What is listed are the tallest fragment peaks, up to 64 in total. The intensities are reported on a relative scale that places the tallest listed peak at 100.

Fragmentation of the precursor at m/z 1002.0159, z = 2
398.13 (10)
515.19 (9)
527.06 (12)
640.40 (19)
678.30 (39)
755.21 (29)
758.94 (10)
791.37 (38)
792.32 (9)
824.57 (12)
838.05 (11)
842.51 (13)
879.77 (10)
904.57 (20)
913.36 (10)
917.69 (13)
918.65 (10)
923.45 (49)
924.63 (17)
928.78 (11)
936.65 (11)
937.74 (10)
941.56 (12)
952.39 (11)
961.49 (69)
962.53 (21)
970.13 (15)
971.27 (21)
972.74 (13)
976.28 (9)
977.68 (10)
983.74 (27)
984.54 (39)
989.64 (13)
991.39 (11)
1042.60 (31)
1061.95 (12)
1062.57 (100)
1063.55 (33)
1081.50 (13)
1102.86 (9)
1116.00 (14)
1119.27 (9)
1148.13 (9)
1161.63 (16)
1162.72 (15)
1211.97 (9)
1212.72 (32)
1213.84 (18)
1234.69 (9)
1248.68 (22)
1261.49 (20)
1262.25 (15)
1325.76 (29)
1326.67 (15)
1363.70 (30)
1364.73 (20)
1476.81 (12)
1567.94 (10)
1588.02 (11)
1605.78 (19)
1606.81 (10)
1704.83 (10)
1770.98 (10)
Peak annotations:
b3: 398.13
b5: 640.40
y6: 678.30
y7: 791.37
y7 isotope: 792.32
b7: 842.51
y8: 904.57
b8-18: 923.45
b8-18 isotope: 924.63
b8: 941.56
y9: 961.49
y9 isotope: 962.53
b9: 1042.60
y10: 1062.57
y10 isotope: 1063.55
b10-18: 1081.50
y11: 1161.63
b11: 1212.72
b11 isotope: 1213.84
y12: 1248.68
b12: 1325.76
b12 isotope: 1326.67
y13: 1363.70
y13 isotope: 1364.73
y14: 1476.81
b14: 1567.94
y15: 1605.78
y15 isotope: 1606.81
y16: 1704.83
Top candidate: [Carbamidomethyl]-LQVELDSVTGLLNQSDSK, probability 0.75; or another sequence or form, probability 0.25

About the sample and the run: In terms of species, the sample is from Rattus norvegicus. Conditions of this sample: strain: A10 (ATCC CRL-1476); material: aortic vascular smooth muscle cells; medium: high glucose DMEM with 10% fetal bovine serum; treatment: rabbit serum control pull-down; extract: immunoprecipitate eluate. Enzymatic digestion was performed using trypsin. The spectra come from LTQ Orbitrap Elite, and fragmentation was by CID. Fragments were measured at unit resolution, so match them within 0.5 m/z.